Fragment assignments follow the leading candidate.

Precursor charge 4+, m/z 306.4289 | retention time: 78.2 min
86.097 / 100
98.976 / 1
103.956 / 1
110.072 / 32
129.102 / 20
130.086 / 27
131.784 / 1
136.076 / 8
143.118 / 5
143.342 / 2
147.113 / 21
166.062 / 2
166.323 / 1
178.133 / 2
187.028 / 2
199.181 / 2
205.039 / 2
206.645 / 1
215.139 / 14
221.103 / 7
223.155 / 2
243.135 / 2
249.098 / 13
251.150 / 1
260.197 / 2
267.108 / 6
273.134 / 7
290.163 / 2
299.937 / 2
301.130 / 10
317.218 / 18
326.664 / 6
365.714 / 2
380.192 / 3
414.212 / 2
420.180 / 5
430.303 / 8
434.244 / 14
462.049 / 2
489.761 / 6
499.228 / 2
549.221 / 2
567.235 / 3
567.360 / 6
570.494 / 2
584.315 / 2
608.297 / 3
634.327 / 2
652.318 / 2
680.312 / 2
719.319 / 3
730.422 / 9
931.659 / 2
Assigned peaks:
86.097	Imm-L/I
110.072	Imm-H
129.102	y1-H2O+
130.086	y1-NH3+
136.076	Imm-Y
147.113	y1+
199.181	a2+
215.139	internal LE-CO
223.155	internal HI-CO
243.135	internal LE
249.098	internal EH-H2O
251.150	internal HI
260.197	y2+
267.108	internal EH
273.134	internal HY-CO
301.130	internal HY
317.218	y3+
365.714	y6++
380.192	internal LEH
414.212	internal YHI
430.303	y4+
434.244	y7++
489.761	y8-H2O++
567.360	y5+
730.422	y6+
Assignment: LLEHYHIGIK [99%]
Mods: none; Calculated mass: 1221.6870 Da; Intensity explained: 83%; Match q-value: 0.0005; Protein's organism: Helicobacter pylori

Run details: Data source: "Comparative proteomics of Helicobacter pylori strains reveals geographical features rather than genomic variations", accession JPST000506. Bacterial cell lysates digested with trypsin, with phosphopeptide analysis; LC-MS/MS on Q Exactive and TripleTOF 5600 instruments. Recorded for this sample: organism: Helicobacter pylori. Digest: trypsin.